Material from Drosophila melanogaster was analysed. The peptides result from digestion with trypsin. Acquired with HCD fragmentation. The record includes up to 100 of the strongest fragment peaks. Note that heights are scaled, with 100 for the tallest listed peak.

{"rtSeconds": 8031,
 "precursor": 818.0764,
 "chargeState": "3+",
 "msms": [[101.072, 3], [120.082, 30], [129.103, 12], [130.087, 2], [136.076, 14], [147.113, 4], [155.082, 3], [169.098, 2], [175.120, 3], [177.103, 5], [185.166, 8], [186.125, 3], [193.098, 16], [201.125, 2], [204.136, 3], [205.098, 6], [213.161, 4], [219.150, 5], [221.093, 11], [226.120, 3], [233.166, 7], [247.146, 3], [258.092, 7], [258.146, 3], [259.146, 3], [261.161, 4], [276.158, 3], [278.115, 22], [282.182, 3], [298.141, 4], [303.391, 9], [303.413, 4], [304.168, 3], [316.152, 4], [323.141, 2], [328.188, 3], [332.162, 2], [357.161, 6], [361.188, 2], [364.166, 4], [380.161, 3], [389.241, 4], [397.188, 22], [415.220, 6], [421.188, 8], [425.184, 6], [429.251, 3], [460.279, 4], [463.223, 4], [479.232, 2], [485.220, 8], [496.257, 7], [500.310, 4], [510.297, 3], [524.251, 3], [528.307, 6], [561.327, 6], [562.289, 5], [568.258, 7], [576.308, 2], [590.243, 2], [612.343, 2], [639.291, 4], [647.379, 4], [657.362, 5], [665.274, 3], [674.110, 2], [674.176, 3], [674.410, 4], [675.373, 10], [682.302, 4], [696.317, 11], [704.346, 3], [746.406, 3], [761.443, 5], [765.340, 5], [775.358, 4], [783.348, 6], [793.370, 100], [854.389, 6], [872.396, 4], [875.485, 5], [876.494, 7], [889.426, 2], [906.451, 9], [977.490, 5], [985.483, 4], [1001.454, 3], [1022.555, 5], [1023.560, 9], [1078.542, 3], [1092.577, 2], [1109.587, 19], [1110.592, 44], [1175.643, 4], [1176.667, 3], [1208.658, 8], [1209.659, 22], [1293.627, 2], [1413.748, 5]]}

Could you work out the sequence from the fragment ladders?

The precursor is at m/z 818.0764, its charge is 3+, and its neutral mass is 2451.207 Da.

Reading from the C-terminal end, the y series starts at water plus a proton (19.018):
y1 147.113: +128.095 = K
y2 204.136: +57.023 = G
y3 364.166: +160.030 = C(+57.02)
y4 421.188: +57.022 = G
y5 568.258: +147.070 = F
y6 639.291: +71.033 = A
y7 696.317: +57.026 = G
y8 793.370: +97.053 = P
y9 906.451: +113.081 = L/I
y10 977.490: +71.039 = A
y11 1078.542: +101.052 = T
y 1293.627: +215.085 = a mass that would fit N + T, or Q + S
Delta mass, final y ion to intact peptide (MH+): 1158.59 = residues not identified by this step

b ladder as read from the N-terminus, with a proton (1.007) as the base:
b2 213.161: +212.154 = a mass that would fit L/I + V
b3 328.188: +115.027 = D
b4 415.220: +87.032 = S
b5 528.307: +113.087 = L/I
b6 675.373: +147.066 = F

Joining the ladders at b 675.373 and y 1293.627: 484.22 = residues not identified by this step

From these steps alone: [gap 212.154]DSLF[gap 484.22][gap 215.085]TALPGAFGC[Carbamidomethyl]GK. Any L could be I.

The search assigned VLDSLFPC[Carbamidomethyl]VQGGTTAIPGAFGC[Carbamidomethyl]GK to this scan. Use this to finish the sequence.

212.154 = VL (calculated 212.152)
484.22 = PC[Carbamidomethyl]VQ (calculated 484.210)
215.085 = GGT (calculated 215.091)
The peptide's calculated mass is 2451.193 Da.

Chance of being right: 99%
Annotation:
793.370 → y8
120.082 → imm(F)
397.188 → y8^2
129.103 → y1-18
696.317 → y7
675.373 → b6
906.451 → y9
421.188 → y4
485.220 → PC[Carbamidomethyl]VQ internal
185.166 → a2
568.258 → y5
528.307 → b5
357.161 → PC[Carbamidomethyl]V internal
415.220 → b4
977.490 → y10
657.362 → b6-18
463.223 → DSLF internal
298.141 → LDS-18 internal
213.161 → b2
147.113 → y1
647.379 → a6
500.310 → a5
364.166 → y3
639.291 → y6
316.152 → LDS internal
328.188 → b3
510.297 → b5-18
226.120 → PGA internal
101.072 → imm(Q)
1078.542 → y11
282.182 → AIP internal
204.136 → y2
186.125 → y2-18
1293.627 → y14
130.087 → y1-17
590.243 → PGAFGC[Carbamidomethyl] internal
889.426 → y18^2
Probably mixed in: GYGFVSFNSLTALEK, charge 2, m/z 816.92; its peaks: b2 221.093, y2 276.158, b3 278.115, y3 389.241, b4 425.184, y4 460.279, b5 524.251, y5 561.327, y6 674.410, y7 761.443, b8 872.396, y8 875.485, y9 1022.555, y10 1109.587, y11 1208.658